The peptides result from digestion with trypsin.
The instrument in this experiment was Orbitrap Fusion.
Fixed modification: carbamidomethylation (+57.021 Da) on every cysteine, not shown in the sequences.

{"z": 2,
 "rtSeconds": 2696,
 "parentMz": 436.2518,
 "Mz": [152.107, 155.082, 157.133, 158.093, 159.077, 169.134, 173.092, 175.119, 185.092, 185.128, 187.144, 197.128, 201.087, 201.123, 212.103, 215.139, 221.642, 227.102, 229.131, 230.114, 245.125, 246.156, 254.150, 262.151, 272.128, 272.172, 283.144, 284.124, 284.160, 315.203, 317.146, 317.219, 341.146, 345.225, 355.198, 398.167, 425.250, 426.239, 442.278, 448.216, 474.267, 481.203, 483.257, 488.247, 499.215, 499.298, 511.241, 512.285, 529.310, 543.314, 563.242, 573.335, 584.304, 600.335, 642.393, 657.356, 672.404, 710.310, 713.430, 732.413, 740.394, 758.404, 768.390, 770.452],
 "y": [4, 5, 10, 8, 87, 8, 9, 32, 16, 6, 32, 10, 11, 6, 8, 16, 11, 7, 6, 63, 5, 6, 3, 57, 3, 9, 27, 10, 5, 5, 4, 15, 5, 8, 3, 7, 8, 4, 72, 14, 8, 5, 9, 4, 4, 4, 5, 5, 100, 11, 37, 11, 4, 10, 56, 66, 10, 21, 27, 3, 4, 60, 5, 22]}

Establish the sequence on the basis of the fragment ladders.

With a charge of 2+, the precursor at m/z 436.2518 amounts to 870.489 Da as a neutral molecule.

The y ions, taken from the C-terminus, build up from water plus a proton (19.018):
y1 175.119: +156.101 = R
y2 246.156: +71.037 = A
y3 345.225: +99.069 = V
y4 442.278: +97.053 = P
y5 529.310: +87.032 = S
y6 642.393: +113.083 = L/I
y7 713.430: +71.037 = A
y8 770.452: +57.022 = G
From the last y ion to the intact peptide (MH+): 101.04 = T

The b-ion series, read from the N-terminus, with a start of 1.007 (one proton):
b2 159.077: +158.070 = a gap that could be A + S, or G + T
b3 230.114: +71.037 = A

The matching sequence is TGALSPVAR, which has a calculated mass of 870.492 Da. Caveat: nothing in these steps tells L from I.

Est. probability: 0.99
Annotation: 157.133 -> internal-AL-CO; 158.093 -> y(1)-NH3; 159.077 -> b(2); 169.134 -> internal-PV-CO; 175.119 -> y(1); 185.092 -> internal-SP; 185.128 -> internal-AL; 197.128 -> internal-PV; 201.123 -> internal-LS; 212.103 -> b(3)-H2O; 221.642 -> y(4)^2; 229.131 -> y(2)-NH3; 230.114 -> b(3); 246.156 -> y(2); 284.160 -> internal-SPV; 345.225 -> y(3); 355.198 -> internal-SPVA; 425.250 -> y(4)-NH3; 442.278 -> y(4); 512.285 -> y(5)-NH3; 529.310 -> y(5); 642.393 -> y(6); 713.430 -> y(7); 770.452 -> y(8)